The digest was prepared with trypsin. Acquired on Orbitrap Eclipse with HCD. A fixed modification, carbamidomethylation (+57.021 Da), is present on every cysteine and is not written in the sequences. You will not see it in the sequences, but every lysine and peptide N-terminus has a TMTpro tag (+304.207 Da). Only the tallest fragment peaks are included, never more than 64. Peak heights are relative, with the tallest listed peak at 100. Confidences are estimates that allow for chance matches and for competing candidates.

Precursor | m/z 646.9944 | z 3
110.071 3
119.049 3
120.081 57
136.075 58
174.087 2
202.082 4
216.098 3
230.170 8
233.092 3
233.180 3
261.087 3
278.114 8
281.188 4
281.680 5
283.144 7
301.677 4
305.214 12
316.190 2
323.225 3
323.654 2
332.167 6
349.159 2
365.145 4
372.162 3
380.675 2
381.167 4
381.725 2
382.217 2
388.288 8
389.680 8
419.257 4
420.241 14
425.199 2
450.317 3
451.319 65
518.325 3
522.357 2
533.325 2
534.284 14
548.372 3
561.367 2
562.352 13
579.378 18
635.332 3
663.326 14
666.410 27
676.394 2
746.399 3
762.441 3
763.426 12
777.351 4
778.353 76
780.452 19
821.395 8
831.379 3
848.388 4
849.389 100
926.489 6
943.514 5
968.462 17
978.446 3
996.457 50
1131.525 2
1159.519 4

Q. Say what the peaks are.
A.
451.32: y1+ +K
579.38: y2+ +Q
666.41: y3+ +S
780.45: y4+ +N
943.51: y5+ +Y
420.24: b1+ +D
534.28: b2+ +N
663.33: b3+ +E
778.35: b4+ +D
849.39: b5+ +A
996.46: b6+ +F
1159.52: b7+ +Y
561.37: y2-H2O+
562.35: y2-NH3+
281.68: y2-NH3++
762.44: y4-H2O+
763.43: y4-NH3+
381.73: y4-H2O++
382.22: y4-NH3++
926.49: y5-NH3+
831.38: b5-H2O+
978.45: b6-H2O+
635.33: a3+
821.40: a5+
968.46: a6+
1131.53: a7+
174.09: int. NS-CO
202.08: int. NS
216.10: int. SQ
278.11: int. YN
365.15: int. YNS
120.08: imm F
136.08: imm Y
305.21: cleaved tag

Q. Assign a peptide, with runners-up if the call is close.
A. DNEDAFYNSQK
Match confidence: confident, 99%